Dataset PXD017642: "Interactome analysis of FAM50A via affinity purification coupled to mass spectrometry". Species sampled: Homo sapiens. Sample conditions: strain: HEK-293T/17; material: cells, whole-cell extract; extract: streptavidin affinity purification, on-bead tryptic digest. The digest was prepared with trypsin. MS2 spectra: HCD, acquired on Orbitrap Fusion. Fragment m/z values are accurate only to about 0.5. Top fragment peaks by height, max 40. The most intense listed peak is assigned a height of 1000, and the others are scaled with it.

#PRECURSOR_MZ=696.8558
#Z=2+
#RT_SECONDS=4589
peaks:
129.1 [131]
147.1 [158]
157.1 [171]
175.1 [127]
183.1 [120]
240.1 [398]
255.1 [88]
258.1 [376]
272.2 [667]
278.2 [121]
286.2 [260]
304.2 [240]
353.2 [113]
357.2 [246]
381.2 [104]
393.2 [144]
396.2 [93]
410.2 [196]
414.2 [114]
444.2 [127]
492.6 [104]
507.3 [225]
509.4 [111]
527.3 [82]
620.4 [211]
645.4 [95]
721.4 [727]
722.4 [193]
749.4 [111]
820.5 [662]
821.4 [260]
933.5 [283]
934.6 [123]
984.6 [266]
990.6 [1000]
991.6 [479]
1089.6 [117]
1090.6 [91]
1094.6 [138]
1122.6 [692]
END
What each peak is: 278.2 [y2] | 393.2 [y3] | 507.3 [y4] | 620.4 [y5] | 721.4 [y6] | 820.5 [y7] | 933.5 [y8] | 990.6 [y9] | 1089.6 [y10] | 175.1 [b2] | 304.2 [b3] | 129.1 [y1-H2O] | 157.1 [b2-H2O] | 286.2 [b3-H2O] | 147.1 [a2 or y1] | 722.4 [y6 13C] | 821.4 [y7 13C] | 934.6 [y8 13C] | 991.6 [y9 13C] | 1090.6 [y10 13C]
Possible sequences:
1. SST(+27.99)VGLVTLNDMK, highly likely
Formula: C58H101N15O22S
Monoisotopic mass: 1391.6966 Da
Mass error: +0.3 ppm
Share of listed intensity explained: 57%
Cleavages seen: 10 of 12
Precursor neutral mass: 1391.697 Da